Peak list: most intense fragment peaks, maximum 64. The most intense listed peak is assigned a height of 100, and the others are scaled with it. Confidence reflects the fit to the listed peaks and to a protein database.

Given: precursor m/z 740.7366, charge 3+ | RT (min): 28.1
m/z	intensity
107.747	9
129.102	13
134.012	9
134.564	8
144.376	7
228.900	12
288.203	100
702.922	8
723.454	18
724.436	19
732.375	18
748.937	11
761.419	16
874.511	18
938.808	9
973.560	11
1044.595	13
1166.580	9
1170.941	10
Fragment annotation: y6+ at 761.419; y7+ +I at 874.511; y8+ +V at 973.560; y9+ +A at 1044.595; y14++ at 748.937; y1-H2O+ at 129.102
Possible peptides: {"GFVKYEPQGAVAVITIDREK": "90%"}
Mods: none
Molecular formula: C101H162N26O30
Error: -3.2 ppm
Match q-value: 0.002
Protein match: short-chain-enoyl-CoA hydratase (CPZ25_015200, A0A4P9CAJ7)
Observed mass: 2219.188 Da

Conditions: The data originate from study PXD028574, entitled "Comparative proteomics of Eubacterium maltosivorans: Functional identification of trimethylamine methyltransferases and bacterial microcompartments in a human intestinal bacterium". Sample species: Eubacterium maltosivorans. The digestion used trypsin. Precursors were fragmented using HCD; instrument: Orbitrap Exploris 480.